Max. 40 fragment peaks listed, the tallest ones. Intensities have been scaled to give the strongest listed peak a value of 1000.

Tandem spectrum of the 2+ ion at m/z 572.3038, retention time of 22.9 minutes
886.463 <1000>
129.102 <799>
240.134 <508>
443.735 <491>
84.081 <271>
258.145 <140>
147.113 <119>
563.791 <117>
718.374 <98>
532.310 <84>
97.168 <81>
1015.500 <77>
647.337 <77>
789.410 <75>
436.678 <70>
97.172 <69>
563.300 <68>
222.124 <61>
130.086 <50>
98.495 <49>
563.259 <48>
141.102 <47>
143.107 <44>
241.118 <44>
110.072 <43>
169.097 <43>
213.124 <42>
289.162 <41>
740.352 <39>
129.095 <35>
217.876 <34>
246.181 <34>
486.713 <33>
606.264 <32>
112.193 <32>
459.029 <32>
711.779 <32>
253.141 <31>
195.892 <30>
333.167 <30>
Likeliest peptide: KEPAADASGAVK, confident, 99%
Modified residues: none
Calculated mass: 1142.5932 Da
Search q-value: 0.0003
Identified fragments:
mz,ion
84.081,imm(K-NH3)
129.102,y1-H2O
130.086,y1-NH3
141.102,internal-PA-CO
147.113,y1
169.097,internal-PA
240.134,b2-H2O
241.118,b2-NH3
246.181,y2
258.145,b2
333.167,b7-H2O++
443.735,y10++
532.310,y6
563.300,prec-H2O++
563.791,prec-NH3++
647.337,y7
718.374,y8
789.410,y9
886.463,y10
1015.500,y11

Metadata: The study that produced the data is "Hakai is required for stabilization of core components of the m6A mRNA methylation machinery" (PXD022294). organism=Drosophila melanogaster. Sample details: strain: S2R+; material: cells; genotype: control knockdown (lacZ dsRNA). The digest was prepared with trypsin. Fragmentation by HCD; spectra measured on Q Exactive Plus.